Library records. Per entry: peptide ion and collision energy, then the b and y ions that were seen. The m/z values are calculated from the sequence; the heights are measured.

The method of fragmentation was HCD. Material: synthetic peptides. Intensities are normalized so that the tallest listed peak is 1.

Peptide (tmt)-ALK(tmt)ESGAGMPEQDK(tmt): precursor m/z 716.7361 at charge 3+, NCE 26
652.376:1.00 <b9^2+>
845.457:0.60 <y5>
886.966:0.38 <b13^2+>
423.232:0.26 <y5^2+>
376.276:0.21 <y1>
586.856:0.19 <b8^2+>
765.424:0.14 <b11^2+>
1303.744:0.14 <b9>
558.345:0.12 <b7^2+>
619.361:0.11 <y3>
450.800:0.07 <b4^2+>
1033.519:0.07 <y7>
748.404:0.06 <y4>
491.303:0.05 <y2>
924.500:0.05 <y13^2+>
494.316:0.04 <b5^2+>
522.826:0.03 <b6^2+>
700.902:0.03 <b10^2+>
867.958:0.03 <y12^2+>
976.497:0.03 <y6>
1172.704:0.03 <b8>
488.752:0.02 <y6^2+>
1161.577:0.02 <y9>
301.207:0.01 <b1>
386.278:0.01 <b3^2+>
414.291:0.01 <b2>

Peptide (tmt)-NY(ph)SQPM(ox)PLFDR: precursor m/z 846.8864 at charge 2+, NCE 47
175.119:1.00 <y1>
344.213:0.44 <b1>
802.333:0.35 <b4>
587.243:0.23 <b2>
674.275:0.22 <b3>
647.351:0.20 <y5>
290.146:0.09 <y2>
437.214:0.08 <y3>
550.298:0.04 <y4>
675.283:0.03 <y10^2+>
899.386:0.03 <b5>

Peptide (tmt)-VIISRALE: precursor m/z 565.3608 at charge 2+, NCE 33
491.834:1.00 <b7^2+>
801.483:0.97 <y7>
329.239:0.85 <b1>
399.774:0.78 <b5^2+>
555.407:0.55 <b3>
442.323:0.49 <b2>
688.399:0.35 <y6>
435.292:0.34 <b6^2+>
261.145:0.25 <y2>
148.060:0.22 <y1>
575.315:0.19 <y5>
642.439:0.14 <b4>
332.182:0.06 <y3>
488.283:0.06 <y4>

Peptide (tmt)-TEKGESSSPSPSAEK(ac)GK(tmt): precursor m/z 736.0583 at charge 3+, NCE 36
433.297:1.00 <y2>
494.287:0.58 <y7^2+>
603.403:0.48 <y3>
732.445:0.31 <y4>
987.567:0.30 <y7>
1035.516:0.25 <b8>
803.482:0.21 <y5>
376.276:0.17 <y1>
890.514:0.17 <y6>
1219.600:0.14 <b10>
774.419:0.13 <b5>
948.484:0.11 <b7>
302.205:0.10 <y3^2+>
586.330:0.10 <y9^2+>
1171.652:0.10 <y9>
861.452:0.08 <b6>
1074.599:0.08 <y8>
588.355:0.07 <b3>
402.245:0.04 <y5^2+>
537.803:0.04 <y8^2+>
645.377:0.03 <b4>
366.726:0.02 <y4^2+>
387.713:0.02 <b5^2+>
431.229:0.02 <b6^2+>
445.761:0.02 <y6^2+>
610.304:0.02 <b10^2+>
629.846:0.02 <y10^2+>
673.362:0.02 <y11^2+>
294.681:0.01 <b3^2+>
518.261:0.01 <b8^2+>
702.346:0.01 <b12^2+>
1132.568:0.01 <b9>

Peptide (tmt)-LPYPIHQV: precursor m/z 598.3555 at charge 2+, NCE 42
603.370:1.00 <b3>
343.254:0.86 <b1>
813.507:0.27 <b5>
383.204:0.16 <y3>
440.307:0.13 <b2>
700.423:0.08 <b4>
246.145:0.06 <y2>
118.086:0.02 <y1>
475.787:0.02 <b6^2+>
593.341:0.02 <y5>

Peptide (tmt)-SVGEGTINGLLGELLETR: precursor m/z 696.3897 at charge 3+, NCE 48
760.420:1.00 <y6>
276.167:0.92 <y2>
659.356:0.90 <b5>
602.335:0.72 <b4>
817.441:0.62 <y7>
175.119:0.61 <y1>
473.292:0.54 <b3>
416.271:0.53 <b2>
317.202:0.51 <b1>
930.525:0.36 <y8>
631.377:0.32 <y5>
873.488:0.21 <b7>
518.293:0.18 <y4>
405.209:0.15 <y3>
1044.552:0.15 <b9>
987.531:0.11 <b8>

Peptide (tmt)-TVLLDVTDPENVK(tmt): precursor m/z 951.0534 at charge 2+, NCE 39
815.482:1.00 <y5>
771.481:0.62 <b5>
430.286:0.53 <b2>
543.370:0.50 <b3>
376.276:0.44 <y1>
331.218:0.41 <b1>
1086.624:0.31 <b8>
589.387:0.20 <y3>
656.454:0.20 <b4>
475.344:0.14 <y2>
870.550:0.12 <b6>
1031.557:0.07 <y7>
1130.625:0.07 <y8>
930.509:0.06 <y6>
971.597:0.05 <b7>
1245.652:0.05 <y9>
1358.736:0.04 <y10>
718.430:0.03 <y4>
1312.720:0.02 <b10>
1471.821:0.01 <y11>

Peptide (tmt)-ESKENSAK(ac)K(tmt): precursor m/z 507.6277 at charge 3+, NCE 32
376.276:1.00 <y1>
546.381:0.95 <y2>
617.418:0.41 <y3>
273.694:0.22 <y2^2+>
704.450:0.21 <y4>
309.213:0.17 <y3^2+>
574.340:0.12 <b3>
817.425:0.11 <b5>
975.494:0.10 <b7>
703.382:0.09 <b4>
452.732:0.07 <b6^2+>
352.729:0.05 <y4^2+>
409.216:0.04 <b5^2+>